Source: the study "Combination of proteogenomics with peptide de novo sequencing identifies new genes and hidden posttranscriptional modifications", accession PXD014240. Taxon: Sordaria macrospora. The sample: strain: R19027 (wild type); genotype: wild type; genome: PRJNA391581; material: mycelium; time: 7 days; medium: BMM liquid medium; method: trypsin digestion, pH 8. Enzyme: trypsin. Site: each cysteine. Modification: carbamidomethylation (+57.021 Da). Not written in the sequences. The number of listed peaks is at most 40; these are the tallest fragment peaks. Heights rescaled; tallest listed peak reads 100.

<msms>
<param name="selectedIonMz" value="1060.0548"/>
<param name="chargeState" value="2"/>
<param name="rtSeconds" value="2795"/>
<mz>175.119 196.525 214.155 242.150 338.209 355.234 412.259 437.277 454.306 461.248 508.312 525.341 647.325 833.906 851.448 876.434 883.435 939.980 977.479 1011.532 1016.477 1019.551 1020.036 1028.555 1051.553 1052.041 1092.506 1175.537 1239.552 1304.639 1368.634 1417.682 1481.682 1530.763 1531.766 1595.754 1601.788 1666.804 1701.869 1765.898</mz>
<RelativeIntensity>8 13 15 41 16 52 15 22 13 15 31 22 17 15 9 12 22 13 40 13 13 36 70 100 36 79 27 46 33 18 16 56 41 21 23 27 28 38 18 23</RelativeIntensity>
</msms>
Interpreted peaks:
y1 175.12
a2 214.16
b2 242.15
b3-NH3 338.21
b3 355.23
b4-NH3 437.28
b4 454.31
y4 461.25
b5-NH3 508.31
b5 525.34
y5 647.33
y7 876.43
y8 977.48
y9 1092.51
y10 1239.55
y12-CH4SO 1417.68
y12 1481.68
y13-CH4SO 1530.76
y13-CH4SO M+1 1531.77
Peptide call: QLIVAINKM(ox)DTTQWSQAR
Conf.: secure, 99%
Matched intensity: 44%; From protein: Elongation factor 1-alpha (TEF, Q09069); Protein positions: 148-165; Precursor neutral mass: 2118.095 Da; Stretches of unproven order: Q1-L2, N7-K8, T12-Q13, S15-A17